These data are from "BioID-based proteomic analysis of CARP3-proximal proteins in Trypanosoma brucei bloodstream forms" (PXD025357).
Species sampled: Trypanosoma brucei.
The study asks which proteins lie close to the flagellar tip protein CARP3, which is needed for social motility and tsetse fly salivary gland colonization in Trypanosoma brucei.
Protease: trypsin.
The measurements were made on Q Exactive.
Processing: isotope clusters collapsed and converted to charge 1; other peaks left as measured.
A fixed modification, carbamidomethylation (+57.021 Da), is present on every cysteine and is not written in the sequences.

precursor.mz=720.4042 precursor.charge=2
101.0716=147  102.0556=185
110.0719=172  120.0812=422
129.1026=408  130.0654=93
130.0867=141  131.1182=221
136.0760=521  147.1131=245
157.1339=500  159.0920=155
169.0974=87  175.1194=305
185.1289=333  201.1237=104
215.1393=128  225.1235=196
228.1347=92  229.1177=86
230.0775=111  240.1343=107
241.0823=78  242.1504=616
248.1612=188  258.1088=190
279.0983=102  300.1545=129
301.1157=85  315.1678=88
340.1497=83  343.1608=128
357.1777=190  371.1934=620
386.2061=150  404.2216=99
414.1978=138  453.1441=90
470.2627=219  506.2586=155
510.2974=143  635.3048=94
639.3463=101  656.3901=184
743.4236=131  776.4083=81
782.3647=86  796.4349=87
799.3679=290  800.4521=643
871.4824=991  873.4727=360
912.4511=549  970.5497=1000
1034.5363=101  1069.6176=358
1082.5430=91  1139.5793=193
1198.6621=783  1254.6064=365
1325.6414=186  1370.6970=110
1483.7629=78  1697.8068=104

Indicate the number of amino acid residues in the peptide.
Length: 13 residues.

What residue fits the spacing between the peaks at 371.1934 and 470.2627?
Between the peaks lies a gap of 99.0693, matching valine (V), for which the residue mass is 99.0684.

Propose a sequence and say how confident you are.
1) IQEVVAGSPWVVR	99%

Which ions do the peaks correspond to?
y9 = 970.5497, y8 = 871.4824, y11 = 1198.6621, b3 = 371.1934, b2 = 242.1504, y10 = 1069.6176, y1 = 175.1194, b4 = 470.2627, b2-NH3 = 225.1235, QE internal = 258.1088, QEV internal = 357.1777, imm. E = 102.0556, y5 = 656.3901, imm. W = 159.0920, imm. Q = 101.0716, y6 = 743.4236, EV-CO internal = 201.1237, VAG internal = 228.1347, VAGS internal = 315.1678, EV internal = 229.1177

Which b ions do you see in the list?
b2, b3 and b4.